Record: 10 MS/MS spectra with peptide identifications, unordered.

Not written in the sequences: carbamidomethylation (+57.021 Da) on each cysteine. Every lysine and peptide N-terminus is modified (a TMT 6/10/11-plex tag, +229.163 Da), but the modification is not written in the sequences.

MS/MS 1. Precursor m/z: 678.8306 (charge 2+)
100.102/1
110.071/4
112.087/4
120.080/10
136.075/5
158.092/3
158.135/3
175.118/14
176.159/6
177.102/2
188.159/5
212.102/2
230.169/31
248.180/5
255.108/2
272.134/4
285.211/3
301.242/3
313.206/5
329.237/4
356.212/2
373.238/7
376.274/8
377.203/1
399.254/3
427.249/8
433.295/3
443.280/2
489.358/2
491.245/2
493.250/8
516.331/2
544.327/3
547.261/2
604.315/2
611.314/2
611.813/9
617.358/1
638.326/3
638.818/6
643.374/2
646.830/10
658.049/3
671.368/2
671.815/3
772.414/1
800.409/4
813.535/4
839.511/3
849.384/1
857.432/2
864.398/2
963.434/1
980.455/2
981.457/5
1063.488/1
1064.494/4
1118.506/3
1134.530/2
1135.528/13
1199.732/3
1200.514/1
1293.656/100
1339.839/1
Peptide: M[Oxidation]NPFEGFNR - 90%
Elemental formula: C57[13C]4H90N15[15N]O17S; Protein: B30.2/SPRY domain-containing protein (NEMVEDRAFT_v1g130825, A7ST89)
Interpreted peaks: 112.09 R-NH3 immonium, 120.08 F immonium, 158.09 y1-NH3, 175.12 y1, 230.17 intact tag, 272.13 y2-NH3, 377.20 b1, 427.25 b2-CH4SO, 491.25 b2, 493.25 y4, 646.83 parent-CH4SO++, 671.37 b4-CH4SO, 800.41 b5-CH4SO, 849.38 y7-NH3, 857.43 b6-CH4SO, 963.43 y8-NH3, 980.46 y8

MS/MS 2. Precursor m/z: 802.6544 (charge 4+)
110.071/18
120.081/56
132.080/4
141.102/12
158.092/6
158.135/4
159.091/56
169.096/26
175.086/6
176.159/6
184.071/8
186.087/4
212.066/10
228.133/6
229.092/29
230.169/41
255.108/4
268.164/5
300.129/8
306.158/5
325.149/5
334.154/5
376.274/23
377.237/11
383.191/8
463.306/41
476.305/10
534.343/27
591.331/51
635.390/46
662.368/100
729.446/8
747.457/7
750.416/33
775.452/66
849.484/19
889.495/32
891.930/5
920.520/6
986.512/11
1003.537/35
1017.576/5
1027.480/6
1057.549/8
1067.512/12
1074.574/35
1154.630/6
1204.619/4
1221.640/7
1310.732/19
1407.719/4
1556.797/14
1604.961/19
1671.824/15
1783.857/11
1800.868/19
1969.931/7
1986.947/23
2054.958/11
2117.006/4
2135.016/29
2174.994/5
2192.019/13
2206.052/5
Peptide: FVDAINNAFWEDMDRHPAVDTASK - 99%
Elemental formula: C137[13C]8H217N35[15N]2O43S; Protein: Ubiquinone biosynthesis monooxygenase COQ6, mitochondrial (NEMVEDRAFT_v1g182839, A7RWT5)
Interpreted peaks: 110.07 H immonium, 120.08 F immonium, 141.10 int(PA-CO), 158.09 int(NA-CO), 159.09 W immonium, 169.10 int(PA), 186.09 int(NA), 228.13 int(IN), 229.09 int(NN), 230.17 intact tag, 268.16 int(PAV), 300.13 int(NNA), 306.16 int(FW-CO), 334.15 int(FW), 376.27 y1, 377.24 b1, 383.19 int(PAVD), 463.31 y2, 476.31 b2, 534.34 y3, 591.33 b3, 635.39 y4, 662.37 b4, 747.46 a5, 750.42 y5, 775.45 b5, 849.48 y6, 889.50 b6, 891.93 y14-H2O++, 920.52 y7, 986.51 b7-NH3, 1003.54 b7, 1017.58 y8, 1027.48 b15++, 1057.55 b8-NH3, 1067.51 y16++, 1074.57 b8, 1154.63 y9, 1204.62 b9-NH3, 1221.64 b9, 1310.73 y10, 1407.72 b10, 1556.80 y12, 1671.82 y13, 1800.87 y14, 1969.93 y15-NH3, 1986.95 y15

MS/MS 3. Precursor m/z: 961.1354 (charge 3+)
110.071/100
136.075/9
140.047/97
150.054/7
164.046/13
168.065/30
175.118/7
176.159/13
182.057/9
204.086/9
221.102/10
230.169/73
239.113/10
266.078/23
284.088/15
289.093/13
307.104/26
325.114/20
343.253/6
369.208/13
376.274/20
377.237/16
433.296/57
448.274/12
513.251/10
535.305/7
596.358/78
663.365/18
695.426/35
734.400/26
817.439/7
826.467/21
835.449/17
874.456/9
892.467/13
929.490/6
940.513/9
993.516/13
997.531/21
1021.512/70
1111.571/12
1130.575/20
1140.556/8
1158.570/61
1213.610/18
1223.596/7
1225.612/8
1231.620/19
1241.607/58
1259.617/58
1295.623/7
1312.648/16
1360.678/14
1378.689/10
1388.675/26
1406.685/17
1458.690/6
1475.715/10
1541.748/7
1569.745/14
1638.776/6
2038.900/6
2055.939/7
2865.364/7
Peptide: FASQATGEHTFYSNNGNMVYGK - 99%
Elemental formula: C122[13C]8H191N31[15N]2O39S; Protein: Uncharacterized protein (NEMVEDRAFT_v1g248027, A7SXZ9)
Interpreted peaks: 110.07 H immonium, 136.08 Y immonium, 221.10 int(HT-H2O), 230.17 intact tag, 239.11 int(HT), 376.27 y1, 377.24 b1, 433.30 y2, 448.27 b2, 535.31 b3, 596.36 y3, 663.37 b4, 695.43 y4, 734.40 b5, 817.44 b6-H2O, 826.47 y5, 835.45 b6, 874.46 b7-H2O, 892.47 b7, 940.51 y6, 993.52 a8, 997.53 y7, 1021.51 b8, 1111.57 y8, 1130.58 a9, 1140.56 b9-H2O, 1158.57 b9, 1225.61 y9, 1231.62 a10, 1241.61 b10-H2O, 1259.62 b10, 1295.62 y10-NH3, 1312.65 y10, 1378.69 a11, 1388.68 b11-H2O, 1406.69 b11, 1458.69 y11-NH3, 1475.72 y11, 1541.75 a12, 1569.75 b12, 1638.78 b13-H2O, 2038.90 b17-NH3, 2055.94 b17

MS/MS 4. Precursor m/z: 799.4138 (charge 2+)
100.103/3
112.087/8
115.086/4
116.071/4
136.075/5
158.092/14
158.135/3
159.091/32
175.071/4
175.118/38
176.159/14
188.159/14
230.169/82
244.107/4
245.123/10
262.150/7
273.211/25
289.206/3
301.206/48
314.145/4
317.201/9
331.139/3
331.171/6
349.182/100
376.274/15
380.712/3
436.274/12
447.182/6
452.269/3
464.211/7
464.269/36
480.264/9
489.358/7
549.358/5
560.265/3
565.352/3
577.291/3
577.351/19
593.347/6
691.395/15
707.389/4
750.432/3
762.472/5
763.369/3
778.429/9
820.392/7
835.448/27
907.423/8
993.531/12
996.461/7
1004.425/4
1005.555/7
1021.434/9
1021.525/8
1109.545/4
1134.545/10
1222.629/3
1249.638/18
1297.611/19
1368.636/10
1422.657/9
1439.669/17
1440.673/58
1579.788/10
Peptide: AYLNSGWLDSSR - 99%
Elemental formula: C68[13C]4H109N18[15N]O22; Protein: FERM domain-containing protein (NEMVEDRAFT_v1g212713, A7SIB3)
Interpreted peaks: 112.09 R-NH3 immonium, 136.08 Y immonium, 158.09 y1-NH3, 159.09 W immonium, 175.07 int(SS), 175.12 y1, 230.17 intact tag, 244.11 int(GW), 245.12 y2-NH3, 262.15 y2, 273.21 a1, 301.21 b1, 331.14 int(SGW), 331.17 y3-H2O, 349.18 y3, 436.27 a2, 447.18 y4-NH3, 464.21 y4, 464.27 b2, 549.36 a3, 560.27 y5-NH3, 577.29 y5, 577.35 b3, 691.40 b4, 750.43 a5, 763.37 y6, 778.43 b5, 820.39 y7, 835.45 b6, 907.42 y8, 993.53 a7, 1021.53 b7, 1134.55 y10, 1249.64 b9, 1297.61 y11

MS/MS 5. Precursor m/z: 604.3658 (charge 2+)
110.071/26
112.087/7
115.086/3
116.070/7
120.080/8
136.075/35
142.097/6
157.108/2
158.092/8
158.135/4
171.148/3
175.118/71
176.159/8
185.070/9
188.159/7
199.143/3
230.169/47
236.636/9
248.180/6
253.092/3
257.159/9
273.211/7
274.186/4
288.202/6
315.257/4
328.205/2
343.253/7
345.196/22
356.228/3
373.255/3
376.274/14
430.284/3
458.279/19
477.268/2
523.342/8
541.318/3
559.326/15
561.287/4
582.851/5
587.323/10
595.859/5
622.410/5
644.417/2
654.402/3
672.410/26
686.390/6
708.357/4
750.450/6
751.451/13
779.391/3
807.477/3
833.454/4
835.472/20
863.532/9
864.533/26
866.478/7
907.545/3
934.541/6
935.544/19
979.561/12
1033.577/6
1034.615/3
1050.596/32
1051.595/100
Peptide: DITLYVVR - 99%
Elemental formula: C53[13C]4H95N12[15N]O15; Protein: PDZ domain-containing protein (NEMVEDRAFT_v1g10117, A7SS78)
Interpreted peaks: 112.09 R-NH3 immonium, 136.08 Y immonium, 157.11 y1-H2O, 158.09 y1-NH3, 175.12 y1, 230.17 intact tag, 257.16 y2-NH3, 274.19 y2, 345.20 b1, 356.23 y3-NH3, 373.26 y3, 430.28 a2, 458.28 b2, 477.27 int(TLYV), 541.32 b3-H2O, 559.33 b3, 644.42 a4, 654.40 b4-H2O, 672.41 b4, 750.45 y6, 807.48 a5, 835.47 b5, 863.53 y7, 934.54 b6

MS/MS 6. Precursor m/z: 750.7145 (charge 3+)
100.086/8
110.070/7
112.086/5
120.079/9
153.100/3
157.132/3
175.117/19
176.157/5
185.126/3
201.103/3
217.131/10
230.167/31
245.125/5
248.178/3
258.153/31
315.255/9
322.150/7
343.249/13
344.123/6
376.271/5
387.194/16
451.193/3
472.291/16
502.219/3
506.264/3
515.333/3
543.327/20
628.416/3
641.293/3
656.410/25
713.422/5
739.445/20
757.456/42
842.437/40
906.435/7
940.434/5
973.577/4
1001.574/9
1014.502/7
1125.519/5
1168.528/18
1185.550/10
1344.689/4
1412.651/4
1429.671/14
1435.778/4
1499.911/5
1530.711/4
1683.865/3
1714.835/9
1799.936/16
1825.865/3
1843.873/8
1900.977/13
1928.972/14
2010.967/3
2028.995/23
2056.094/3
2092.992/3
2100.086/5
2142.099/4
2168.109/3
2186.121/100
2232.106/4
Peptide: LEALTPFPMDAIRDEM[Oxidation]R - 99%
Elemental formula: C95[13C]4H161N24[15N]O30S2; Protein: Transketolase-like pyrimidine-binding domain-containing protein (NEMVEDRAFT_v1g183837, A7RZQ9)
Interpreted peaks: 112.09 R-NH3 immonium, 120.08 F immonium, 175.12 y1, 230.17 intact tag, 258.15 y2-CH4SO, 315.26 a1, 322.15 y2, 343.25 b1, 344.12 int(PMD), 387.19 y3-CH4SO, 451.19 y3, 472.29 b2, 502.22 y4-CH4SO, 515.33 a3, 543.33 b3, 628.42 a4, 656.41 b4, 739.45 b5-H2O, 757.46 b5, 842.44 y7-CH4SO, 906.44 y7, 973.58 a7, 1001.57 b7, 1185.55 y10-CH4SO, 1344.69 b10, 1429.67 y12-CH4SO, 1530.71 y13-CH4SO, 1714.84 y15-CH4SO, 1799.94 b14, 1843.87 y16-CH4SO, 1900.98 a15, 1928.97 b15

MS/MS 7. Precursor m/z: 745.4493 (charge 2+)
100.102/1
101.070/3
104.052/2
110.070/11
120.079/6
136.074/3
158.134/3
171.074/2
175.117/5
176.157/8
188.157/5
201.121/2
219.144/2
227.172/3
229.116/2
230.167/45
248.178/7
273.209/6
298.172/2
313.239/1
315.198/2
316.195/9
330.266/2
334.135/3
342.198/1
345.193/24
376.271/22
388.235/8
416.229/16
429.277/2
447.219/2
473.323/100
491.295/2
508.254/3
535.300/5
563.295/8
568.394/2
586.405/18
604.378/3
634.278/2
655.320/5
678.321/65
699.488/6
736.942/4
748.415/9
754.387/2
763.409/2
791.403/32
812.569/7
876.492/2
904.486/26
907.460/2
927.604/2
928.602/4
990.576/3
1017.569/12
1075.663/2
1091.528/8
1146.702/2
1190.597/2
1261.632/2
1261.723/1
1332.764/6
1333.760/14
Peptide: DAFDIILPK - 99%
Elemental formula: C65[13C]8H118N12[15N]2O18; Protein: Adenylosuccinate lyase (NEMVEDRAFT_v1g182082, A7RUF4)
Interpreted peaks: 120.08 F immonium, 201.12 int(DI-CO), 227.17 int(II), 229.12 int(DI), 230.17 intact tag, 334.14 int(AFD), 342.20 int(DII), 345.19 b1, 376.27 y1, 388.24 a2, 416.23 b2, 447.22 int(AFDI), 473.32 y2, 535.30 a3, 563.30 b3, 568.39 y3-H2O, 586.41 y3, 678.32 b4, 699.49 y4, 763.41 a5, 791.40 b5, 812.57 y5, 876.49 a6, 904.49 b6, 927.60 y6, 1017.57 b7

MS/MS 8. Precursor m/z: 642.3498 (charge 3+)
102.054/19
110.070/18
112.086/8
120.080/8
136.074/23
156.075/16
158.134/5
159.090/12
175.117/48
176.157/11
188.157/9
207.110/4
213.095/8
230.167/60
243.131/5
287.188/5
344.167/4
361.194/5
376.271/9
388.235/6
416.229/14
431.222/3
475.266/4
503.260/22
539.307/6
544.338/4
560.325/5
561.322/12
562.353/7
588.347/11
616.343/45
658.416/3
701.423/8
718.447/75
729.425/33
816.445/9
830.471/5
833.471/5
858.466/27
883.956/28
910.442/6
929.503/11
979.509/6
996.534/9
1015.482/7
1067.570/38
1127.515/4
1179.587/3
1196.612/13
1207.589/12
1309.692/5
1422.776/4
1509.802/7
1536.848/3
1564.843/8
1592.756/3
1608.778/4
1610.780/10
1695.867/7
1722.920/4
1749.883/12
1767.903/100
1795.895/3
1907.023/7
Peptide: GESLLEAYDKWR - 99%
Elemental formula: C82[13C]8H139N19[15N]2O25; Protein: dihydropyrimidinase (NEMVEDRAFT_v1g161336, A7RPQ7)
Interpreted peaks: 102.05 E immonium, 112.09 R-NH3 immonium, 136.07 Y immonium, 159.09 W immonium, 175.12 y1, 230.17 intact tag, 243.13 int(LE), 287.19 b1, 344.17 y2-NH3, 361.19 y2, 388.24 a2, 416.23 b2, 475.27 a3, 503.26 b3, 544.34 int(KW), 588.35 a4, 616.34 b4, 701.42 y3-NH3, 718.45 y3, 729.43 b5, 816.45 y4-NH3, 830.47 a6, 833.47 y4, 858.47 b6, 929.50 b7, 979.51 y5-NH3, 996.53 y5, 1067.57 y6, 1179.59 y7-NH3, 1196.61 y7, 1207.59 b9, 1309.69 y8, 1422.78 y9, 1509.80 y10, 1536.85 a10, 1564.84 b10

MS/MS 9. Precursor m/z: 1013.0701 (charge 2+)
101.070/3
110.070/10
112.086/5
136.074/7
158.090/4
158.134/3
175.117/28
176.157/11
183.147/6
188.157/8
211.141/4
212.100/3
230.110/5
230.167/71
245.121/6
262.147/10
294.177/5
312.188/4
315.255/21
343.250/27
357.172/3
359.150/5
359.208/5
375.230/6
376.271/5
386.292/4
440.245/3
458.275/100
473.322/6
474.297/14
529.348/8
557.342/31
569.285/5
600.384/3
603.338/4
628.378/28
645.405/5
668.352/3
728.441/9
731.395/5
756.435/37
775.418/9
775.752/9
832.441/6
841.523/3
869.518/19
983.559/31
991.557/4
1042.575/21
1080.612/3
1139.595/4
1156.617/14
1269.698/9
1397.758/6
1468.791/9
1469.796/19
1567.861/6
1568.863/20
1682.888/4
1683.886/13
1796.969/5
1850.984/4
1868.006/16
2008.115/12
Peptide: LDVAQLNPLTQEVISR - 90%
Elemental formula: C86[13C]4H154N23[15N]O28; Protein: protein-synthesizing GTPase (NEMVEDRAFT_v1g187927, A7SBR9)
Interpreted peaks: 101.07 Q immonium, 112.09 R-NH3 immonium, 158.09 y1-NH3, 175.12 y1, 183.15 int(PL-CO), 211.14 int(PL), 212.10 int(NP), 230.11 int(TQ), 230.17 intact tag, 245.12 y2-NH3, 262.15 y2, 294.18 int(PLT-H2O), 312.19 int(PLT), 315.26 a1, 343.25 b1, 357.17 int(QEV), 359.15 int(TQE), 375.23 y3, 440.25 int(PLTQ), 458.28 b2, 474.30 y4, 529.35 a3, 557.34 b3, 569.29 int(PLTQE), 600.38 a4, 603.34 y5, 628.38 b4, 668.35 int(PLTQEV), 728.44 a5, 731.40 y6, 756.44 b5, 832.44 y7, 841.52 a6, 869.52 b6, 983.56 b7, 1042.58 y9, 1080.61 b8, 1139.60 y10-NH3, 1156.62 y10, 1269.70 y11, 1397.76 y12, 1468.79 y13, 1567.86 y14, 1682.89 y15

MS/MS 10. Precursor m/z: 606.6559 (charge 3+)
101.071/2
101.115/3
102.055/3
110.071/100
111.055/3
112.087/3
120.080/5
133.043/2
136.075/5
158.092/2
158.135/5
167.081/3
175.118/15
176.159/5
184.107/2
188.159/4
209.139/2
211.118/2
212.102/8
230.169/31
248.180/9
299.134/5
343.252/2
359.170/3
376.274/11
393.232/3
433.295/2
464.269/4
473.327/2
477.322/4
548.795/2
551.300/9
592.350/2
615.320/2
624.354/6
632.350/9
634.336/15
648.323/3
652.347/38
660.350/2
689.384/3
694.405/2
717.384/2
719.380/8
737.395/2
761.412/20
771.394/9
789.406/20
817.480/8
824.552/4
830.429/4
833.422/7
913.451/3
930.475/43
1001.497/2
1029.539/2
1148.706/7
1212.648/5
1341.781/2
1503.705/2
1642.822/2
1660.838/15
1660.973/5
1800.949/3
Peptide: YASTHVPNSPFNVR - 99%
Elemental formula: C79[13C]4H125N22[15N]O23; Protein: Calponin-homology (CH) domain-containing protein (NEMVEDRAFT_v1g239614, A7RNL3)
Interpreted peaks: 110.07 H immonium, 112.09 R-NH3 immonium, 120.08 F immonium, 136.08 Y immonium, 158.09 y1-NH3, 175.12 y1, 184.11 int(PN-CO), 212.10 int(PN), 230.17 intact tag, 299.13 int(PNS), 359.17 int(PFN), 393.23 b1, 464.27 b2, 551.30 b3, 615.32 y5-NH3, 624.35 a4, 632.35 y5, 652.35 b4, 719.38 y6, 761.41 a5, 771.39 b5-H2O, 789.41 b5, 833.42 y7, 913.45 y8-NH3, 930.48 y8, 1029.54 y9

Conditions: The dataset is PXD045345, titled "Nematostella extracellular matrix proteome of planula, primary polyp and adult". Origin (species): Nematostella vectensis. Mesoglea decellularized with N-lauryl-sarcosinate and water washes; proteins solubilized in 1 M DTT at 90 °C, TCA precipitated, SP3 trypsin digestion, TMT10plex labelling pooled as TMT9plex, offline high pH RP fractionation, LC-MS/MS on Q Exactive. The protease here was trypsin. The measurements were made on Q Exactive.